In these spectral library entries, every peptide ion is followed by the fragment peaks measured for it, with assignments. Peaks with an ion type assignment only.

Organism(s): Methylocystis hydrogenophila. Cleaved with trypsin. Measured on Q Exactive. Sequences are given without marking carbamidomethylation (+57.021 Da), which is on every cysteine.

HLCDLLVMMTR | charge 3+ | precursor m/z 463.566
104.05	15	imm. M
110.07	17	imm. H
158.09	5	y1-NH3
175.12	24	y1
203.12	9	int(VM-CO)
223.16	10	a2
231.12	7	int(VM)
251.15	20	b2
259.14	13	y2-NH3
276.17	10	y2
389.15	7	int(LCD)
390.18	6	y3-NH3
407.21	42	y3
411.18	5	b3
526.21	55	b4
538.25	100	y4
611.30	22	a5
637.32	69	y5
639.29	72	b5
724.38	9	a6
750.40	6	y6
752.38	37	b6
851.44	5	b7
Estimated confidence: 0.99

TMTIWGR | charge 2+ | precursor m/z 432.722
74.06	32	a1
86.10	100	imm. L/I
104.05	20	imm. M
159.09	32	imm. W
175.12	28	y1
205.10	97	a2
232.14	11	y2
233.10	25	b2
418.22	37	y3
531.30	26	y4
632.35	100	y5
Estimated confidence: 0.99